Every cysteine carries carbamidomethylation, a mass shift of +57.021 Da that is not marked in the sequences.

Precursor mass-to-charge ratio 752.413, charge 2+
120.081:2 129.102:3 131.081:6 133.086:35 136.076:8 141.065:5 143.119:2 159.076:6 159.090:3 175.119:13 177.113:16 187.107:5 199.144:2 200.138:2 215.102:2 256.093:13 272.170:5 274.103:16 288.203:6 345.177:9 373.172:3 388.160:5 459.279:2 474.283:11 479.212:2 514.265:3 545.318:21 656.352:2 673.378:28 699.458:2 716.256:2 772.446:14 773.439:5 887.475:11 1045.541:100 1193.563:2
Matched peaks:
ion	m/z
y1	175.119
y4	459.279
b11-H2O(2+)	514.265
b14-H2O(2+)	656.352
b9	887.475
b11	1045.541
Top hit: MTSRGAALVTGAGRR
Probability: 60%
Could also be: nothing close

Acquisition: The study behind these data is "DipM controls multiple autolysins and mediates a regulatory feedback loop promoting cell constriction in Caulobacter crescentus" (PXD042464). The biological material was derived from Caulobacter vibrioides. Sample conditions: strain: NA1000 derivative; material: cells; extract: anti-FLAG co-immunoprecipitation after formaldehyde crosslinking. Proteins were cut into peptides with trypsin. MS/MS on Q Exactive Plus, fragmentation by HCD.